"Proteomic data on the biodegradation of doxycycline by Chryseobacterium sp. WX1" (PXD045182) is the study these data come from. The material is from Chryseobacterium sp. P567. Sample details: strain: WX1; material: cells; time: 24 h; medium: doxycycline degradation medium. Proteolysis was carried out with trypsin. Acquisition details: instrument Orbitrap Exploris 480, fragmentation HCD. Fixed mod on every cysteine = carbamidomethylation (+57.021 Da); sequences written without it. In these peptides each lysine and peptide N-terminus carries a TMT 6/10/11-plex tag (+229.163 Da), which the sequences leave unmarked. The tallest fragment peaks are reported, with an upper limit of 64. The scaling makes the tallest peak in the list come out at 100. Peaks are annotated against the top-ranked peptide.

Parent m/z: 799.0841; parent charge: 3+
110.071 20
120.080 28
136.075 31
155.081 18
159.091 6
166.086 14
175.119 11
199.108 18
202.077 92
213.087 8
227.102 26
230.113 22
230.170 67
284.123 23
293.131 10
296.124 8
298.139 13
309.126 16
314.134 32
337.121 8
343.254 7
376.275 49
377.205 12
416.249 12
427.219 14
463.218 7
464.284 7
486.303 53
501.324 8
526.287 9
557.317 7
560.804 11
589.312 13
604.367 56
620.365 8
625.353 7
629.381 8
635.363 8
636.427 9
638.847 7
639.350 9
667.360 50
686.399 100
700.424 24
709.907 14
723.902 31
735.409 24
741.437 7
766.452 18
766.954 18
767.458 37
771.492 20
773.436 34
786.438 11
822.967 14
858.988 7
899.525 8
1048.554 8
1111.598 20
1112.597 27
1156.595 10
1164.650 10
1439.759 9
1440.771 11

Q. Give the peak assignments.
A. [(166.086, "y1"), (463.218, "y4"), (377.205, "b1"), (700.424, "b4"), (560.804, "b8^2"), (589.312, "b9^2"), (638.847, "b10^2"), (667.360, "b11^2"), (723.902, "b12^2"), (773.436, "b13^2"), (822.967, "b14^2"), (636.427, "b4-CH4SO"), (284.123, "internal GPE"), (298.139, "internal PEA"), (110.071, "imm. H"), (120.080, "imm. F"), (230.170, "intact tag"), (639.350, "b10^2+i")]

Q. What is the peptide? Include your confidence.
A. M[Oxidation]PLIPGHEGVGIVVACGPEAF
Match confidence: very strong

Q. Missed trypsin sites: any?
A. No site was missed.

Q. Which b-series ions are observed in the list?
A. b1, b4, b8, b9, b10, b11, b12, b13 and b14.

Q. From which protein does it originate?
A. alcohol dehydrogenase (adhP, A0A411DJ47, Chryseobacterium indologenes), residues 60 to 80 (shared; other genes: 1).